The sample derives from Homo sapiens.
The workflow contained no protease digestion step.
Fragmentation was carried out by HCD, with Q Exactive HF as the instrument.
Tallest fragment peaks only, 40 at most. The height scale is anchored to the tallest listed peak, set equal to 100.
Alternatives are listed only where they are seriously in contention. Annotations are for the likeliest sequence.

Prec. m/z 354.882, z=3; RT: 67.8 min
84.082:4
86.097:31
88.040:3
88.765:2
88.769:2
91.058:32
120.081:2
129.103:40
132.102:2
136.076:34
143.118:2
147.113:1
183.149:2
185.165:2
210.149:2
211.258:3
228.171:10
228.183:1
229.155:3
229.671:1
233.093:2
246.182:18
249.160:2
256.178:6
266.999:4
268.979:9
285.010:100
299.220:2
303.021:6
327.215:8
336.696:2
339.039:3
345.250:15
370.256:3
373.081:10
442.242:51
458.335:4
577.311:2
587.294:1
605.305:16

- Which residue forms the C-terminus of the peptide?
  Valine (V).

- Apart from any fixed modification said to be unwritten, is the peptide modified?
  No, there is none to report.

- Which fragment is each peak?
  m/z 84.082: imm. K-NH3
m/z 86.097: imm. L/I
m/z 88.040: imm. D
m/z 136.076: imm. Y
m/z 228.171: y2-H2O
m/z 228.183: a2
m/z 229.155: y2-NH3
m/z 229.671: y4^2
m/z 246.182: y2
m/z 256.178: b2
m/z 299.220: a3
m/z 327.215: b3
m/z 345.250: y3
m/z 442.242: b4
m/z 458.335: y4
m/z 577.311: a5
m/z 587.294: b5-H2O
m/z 605.305: b5

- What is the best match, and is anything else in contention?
  1. RVADYIVKV | 99%

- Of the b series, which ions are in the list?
  b2, b3, b4 and b5.